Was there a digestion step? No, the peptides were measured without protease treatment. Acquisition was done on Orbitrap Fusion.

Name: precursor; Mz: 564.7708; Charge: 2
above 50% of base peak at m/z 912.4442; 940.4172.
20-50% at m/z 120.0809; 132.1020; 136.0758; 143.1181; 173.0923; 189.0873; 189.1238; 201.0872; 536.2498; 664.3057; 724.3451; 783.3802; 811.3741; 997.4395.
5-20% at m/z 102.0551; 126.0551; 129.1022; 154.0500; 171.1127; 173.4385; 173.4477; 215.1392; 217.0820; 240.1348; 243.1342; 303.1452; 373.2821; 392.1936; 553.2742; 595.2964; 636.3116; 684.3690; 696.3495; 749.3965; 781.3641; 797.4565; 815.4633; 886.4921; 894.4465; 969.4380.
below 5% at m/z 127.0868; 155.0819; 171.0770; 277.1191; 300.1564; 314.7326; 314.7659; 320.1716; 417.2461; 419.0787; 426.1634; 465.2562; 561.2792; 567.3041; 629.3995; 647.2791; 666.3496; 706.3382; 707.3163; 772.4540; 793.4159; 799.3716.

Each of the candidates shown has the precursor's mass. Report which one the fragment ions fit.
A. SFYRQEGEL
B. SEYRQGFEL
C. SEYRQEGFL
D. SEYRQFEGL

The answer is D, SEYRQFEGL. Compare the matched b and y ions: 4 for A, 7 for B, 7 for C and 9 for D.

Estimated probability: 0.99
Interpreted peaks: {"940.4172": "b7", "783.3802": "a6", "997.4395": "b8", "811.3741": "b6", "189.1238": "y2", "664.3057": "b5", "189.0873": "a2", "132.1020": "y1", "120.0809": "imm(F)", "536.2498": "b4", "136.0758": "imm(Y)", "749.3965": "y6", "217.0820": "b2", "102.0551": "imm(E)", "894.4465": "y7-18", "636.3116": "a5", "969.4380": "a8", "171.1127": "y2-18", "595.2964": "internal YRQF", "561.2792": "internal RQFE", "277.1191": "internal FE", "647.2791": "b5-17", "300.1564": "y3-18", "320.1716": "internal YR"}